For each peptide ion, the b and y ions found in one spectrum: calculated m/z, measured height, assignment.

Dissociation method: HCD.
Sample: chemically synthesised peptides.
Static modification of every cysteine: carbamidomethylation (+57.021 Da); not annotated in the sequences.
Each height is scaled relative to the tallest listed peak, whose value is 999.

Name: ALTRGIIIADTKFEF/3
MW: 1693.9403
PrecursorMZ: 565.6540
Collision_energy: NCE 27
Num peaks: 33
166.09 185 y1+
185.13 76 b2+
295.13 6 y2+
306.70 62 b6++
336.17 4 y5++
363.24 109 b7++
393.69 3 y6++
419.78 49 b8++
429.21 18 y7++
442.20 16 y3+
442.28 16 b4+
455.30 13 b9++
485.75 48 y8++
499.30 22 b5+
512.81 7 b10++
570.29 61 y4+
612.38 387 b6+
627.38 4 b12++
671.34 168 y5+
700.92 31 b13++
705.39 3 y12++
725.47 999 b7+
755.92 71 y13++
765.44 118 b14++
786.37 302 y6+
812.46 7 y14++
838.55 240 b8+
857.40 409 y7+
909.59 26 b9+
970.49 107 y8+
1024.61 21 b10+
1083.57 6 y9+
1125.66 14 b11+

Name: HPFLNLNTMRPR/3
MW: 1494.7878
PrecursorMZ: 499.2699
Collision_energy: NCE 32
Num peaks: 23
175.12 29 y1+
235.12 121 b2+
272.17 47 y2+
280.16 6 y4++
330.68 7 y5++
382.19 7 b3+
387.71 10 y6++
428.27 5 y3+
444.25 28 y7++
495.27 4 b4+
501.27 69 y8++
557.81 291 y9++
559.31 9 y4+
609.31 18 b5+
631.35 430 y10++
660.36 14 y5+
661.35 22 b11++
679.87 999 y11++
774.40 20 y6+
836.44 6 b7+
887.49 10 y7+
1001.53 18 y8+
1114.61 9 y9+

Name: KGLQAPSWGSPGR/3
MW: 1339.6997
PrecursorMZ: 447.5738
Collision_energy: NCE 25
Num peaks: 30
165.10 115 y3++
175.12 30 y1+
186.12 5 b2+
208.62 36 y4++
214.14 12 b4++
232.14 33 y2+
237.13 8 y5++
249.66 16 b5++
298.18 29 b6++
299.21 12 b3+
329.19 351 y3+
330.17 56 y6++
341.70 21 b7++
416.23 222 y4+
422.21 96 y8++
427.27 53 b4+
434.74 18 b8++
457.73 23 y9++
463.25 21 b9++
473.25 999 y5+
498.30 403 b5+
506.76 12 b10++
595.36 39 b6+
659.33 182 y6+
682.39 463 b7+
746.36 102 y7+
843.41 15 y8+
868.47 43 b8+
925.49 39 b9+
1012.52 12 b10+

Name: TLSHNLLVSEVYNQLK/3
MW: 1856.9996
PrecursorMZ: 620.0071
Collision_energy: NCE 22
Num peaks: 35
147.11 84 y1+
215.14 36 b2+
260.20 48 y2+
333.18 42 y5++
333.68 61 b6++
382.72 120 y6++
388.26 33 y3+
390.22 218 b7++
439.23 6 b4+
439.76 253 b8++
447.24 29 y7++
483.27 124 b9++
490.76 291 y8++
502.30 219 y4+
540.29 124 y9++
547.80 264 b10++
553.27 12 b5+
596.83 11 y10++
597.33 132 b11++
665.36 999 y5+
666.36 470 b6+
678.86 13 b12++
735.88 9 b13++
764.43 572 y6+
779.44 535 b7+
799.91 69 b14++
822.44 53 y14++
856.45 46 b15++
878.51 384 b8+
893.47 224 y7+
965.54 62 b9+
980.50 579 y8+
1079.57 128 y9+
1094.58 196 b10+
1193.65 40 b11+

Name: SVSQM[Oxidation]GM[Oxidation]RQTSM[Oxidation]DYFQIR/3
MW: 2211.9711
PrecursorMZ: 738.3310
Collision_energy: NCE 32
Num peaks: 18
175.12 550 y1+
187.11 999 b2+
274.14 153 b3+
288.20 185 y2+
402.20 82 b4+
416.26 227 y3+
538.25 67 y8++
563.33 671 y4+
726.39 878 y5+
730.85 235 y11++
804.37 79 y12++
832.88 656 y13++
841.42 604 y6+
906.40 919 y14++
970.43 170 y15++
988.46 243 y7+
1013.94 655 y16++
1075.49 251 y8+